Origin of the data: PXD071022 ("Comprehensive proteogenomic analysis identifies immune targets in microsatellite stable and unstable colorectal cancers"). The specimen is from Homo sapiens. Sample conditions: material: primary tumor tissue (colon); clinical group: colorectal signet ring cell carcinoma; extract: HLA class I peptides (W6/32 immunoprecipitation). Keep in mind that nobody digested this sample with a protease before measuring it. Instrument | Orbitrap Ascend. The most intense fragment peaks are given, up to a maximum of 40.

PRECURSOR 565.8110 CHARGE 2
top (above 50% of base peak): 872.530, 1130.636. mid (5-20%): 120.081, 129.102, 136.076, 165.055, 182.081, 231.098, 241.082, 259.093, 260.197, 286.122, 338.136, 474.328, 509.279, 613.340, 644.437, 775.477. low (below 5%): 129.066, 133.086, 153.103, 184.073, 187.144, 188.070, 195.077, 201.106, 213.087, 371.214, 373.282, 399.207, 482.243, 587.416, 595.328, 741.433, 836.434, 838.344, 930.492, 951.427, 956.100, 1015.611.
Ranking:
1) EEPMGITLKL 0.99
Modified residues: none
Calculated mass: 1129.6053 Da
Backbone bonds with an ion: 7 of 9
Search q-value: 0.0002
From protein: 55 kDa erythrocyte membrane protein (MPP1, Q00013)
Protein's organism: Homo sapiens
Annotated peaks: 872.530 y(8), 644.437 y(6), 231.098 a(2), 241.082 b(2)-H2O, 474.328 y(4), 260.197 y(2), 775.477 y(7), 613.340 int(PMGITL), 286.122 int(PMG), 259.093 b(2), 338.136 b(3)-H2O, 373.282 y(3), 399.207 int(PMGI), 587.416 y(5)